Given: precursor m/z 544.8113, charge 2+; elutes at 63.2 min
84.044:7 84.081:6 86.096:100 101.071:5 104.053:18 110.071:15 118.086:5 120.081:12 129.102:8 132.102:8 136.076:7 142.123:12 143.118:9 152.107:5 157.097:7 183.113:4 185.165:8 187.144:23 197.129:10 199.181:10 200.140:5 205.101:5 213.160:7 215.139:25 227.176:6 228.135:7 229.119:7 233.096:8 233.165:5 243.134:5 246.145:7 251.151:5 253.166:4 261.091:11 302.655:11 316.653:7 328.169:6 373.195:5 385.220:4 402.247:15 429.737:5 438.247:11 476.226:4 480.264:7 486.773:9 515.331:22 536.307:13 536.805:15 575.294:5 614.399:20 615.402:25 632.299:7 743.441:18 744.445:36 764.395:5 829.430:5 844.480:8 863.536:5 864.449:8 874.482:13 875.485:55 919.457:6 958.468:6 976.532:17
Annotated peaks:
118.086 y1
246.145 y2
402.247 y3
515.331 y4
614.399 y5
743.441 y6
874.482 y7
215.139 b2
228.135 y2-18
229.119 y2-17
385.220 y3-17
197.129 b2-18
328.169 b3-18
187.144 a2
185.165 int VI-28
205.101 int TM-28
213.160 int VI
233.096 int TM
261.091 int ME
84.044 imm E-18
86.096 imm L/I
101.071 imm Q
104.053 imm M
Shortlist: {"LTMEVIRQV": "very strong"}
Molecular formula: C47H85N13O14S | Calculated mass: 1087.6060 Da | Intensity explained: 46% | Bonds covered: 7 of 8 | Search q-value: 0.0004

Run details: Taxon: Homo sapiens. Sample details: run type: fraction series; strain: SK-N-MC expressing HLA-A*02:01; material: cells; health: Ewing sarcoma; treatment: interferon gamma; dose: 100 IU/mL; time: 24 h; extract: HLA class I peptides (bb7.2 immunoprecipitation); fraction: 1. A protease was not used on the sample before the peptides were measured. Instrument: Orbitrap Fusion; fragmentation: HCD.